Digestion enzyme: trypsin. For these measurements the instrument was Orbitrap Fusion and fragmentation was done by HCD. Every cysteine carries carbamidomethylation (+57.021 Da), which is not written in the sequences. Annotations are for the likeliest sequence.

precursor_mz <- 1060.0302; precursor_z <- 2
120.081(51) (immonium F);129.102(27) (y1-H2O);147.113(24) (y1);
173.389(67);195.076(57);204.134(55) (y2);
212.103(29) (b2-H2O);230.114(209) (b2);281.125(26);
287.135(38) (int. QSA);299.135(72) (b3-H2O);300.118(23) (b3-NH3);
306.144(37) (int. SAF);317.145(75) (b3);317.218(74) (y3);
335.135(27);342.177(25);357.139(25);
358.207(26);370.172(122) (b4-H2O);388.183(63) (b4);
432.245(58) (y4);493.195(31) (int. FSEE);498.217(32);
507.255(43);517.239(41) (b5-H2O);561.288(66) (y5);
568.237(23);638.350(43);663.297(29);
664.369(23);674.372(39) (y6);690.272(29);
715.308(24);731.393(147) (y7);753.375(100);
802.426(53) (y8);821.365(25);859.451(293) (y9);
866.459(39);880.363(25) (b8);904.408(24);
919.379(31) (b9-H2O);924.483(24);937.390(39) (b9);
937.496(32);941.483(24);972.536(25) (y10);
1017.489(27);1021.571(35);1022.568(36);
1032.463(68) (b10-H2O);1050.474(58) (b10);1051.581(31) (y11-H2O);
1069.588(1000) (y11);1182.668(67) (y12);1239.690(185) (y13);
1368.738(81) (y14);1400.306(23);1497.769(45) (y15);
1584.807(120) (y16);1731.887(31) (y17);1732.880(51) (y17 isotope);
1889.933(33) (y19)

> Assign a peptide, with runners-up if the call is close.
TQSAFSEEGLPIGAGLEDLGK
Estimated confidence: confident, 99%
Other candidates: none close

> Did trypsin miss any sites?
Zero missed sites.